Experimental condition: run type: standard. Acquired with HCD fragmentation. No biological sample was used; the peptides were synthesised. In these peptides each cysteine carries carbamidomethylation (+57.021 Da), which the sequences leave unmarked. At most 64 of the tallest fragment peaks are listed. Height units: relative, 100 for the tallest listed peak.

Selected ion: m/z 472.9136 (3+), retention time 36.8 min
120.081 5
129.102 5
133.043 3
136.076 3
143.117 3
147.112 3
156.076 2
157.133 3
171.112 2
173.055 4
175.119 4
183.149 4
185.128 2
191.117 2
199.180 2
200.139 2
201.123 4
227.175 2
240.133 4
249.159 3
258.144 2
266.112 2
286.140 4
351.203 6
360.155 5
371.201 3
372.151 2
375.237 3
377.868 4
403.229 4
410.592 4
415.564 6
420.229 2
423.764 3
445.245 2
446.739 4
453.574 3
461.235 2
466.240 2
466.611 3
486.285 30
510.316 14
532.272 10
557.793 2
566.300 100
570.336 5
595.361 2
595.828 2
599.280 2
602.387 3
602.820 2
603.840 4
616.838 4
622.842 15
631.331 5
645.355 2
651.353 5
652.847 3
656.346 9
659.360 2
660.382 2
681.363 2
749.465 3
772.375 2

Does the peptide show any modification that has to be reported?
Negative.

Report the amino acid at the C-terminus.
R, arginine.

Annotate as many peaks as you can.
ion	m/z
y1	175.119
y3	403.229
y4	532.272
y5	645.355
y8(2+)	486.285
y9(2+)	566.300
y9(3+)	377.868
y10(2+)	622.842
y10(3+)	415.564
y11(2+)	651.353
b2	173.055
b3	286.140
b7	772.375
a3	258.144
int(GL-CO)	143.117
int(GL)	171.112
int(LL-CO)	199.180
int(LL)	227.175
Imm-C(cam)	133.043

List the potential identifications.
DGLCGRLLEVER (0.99)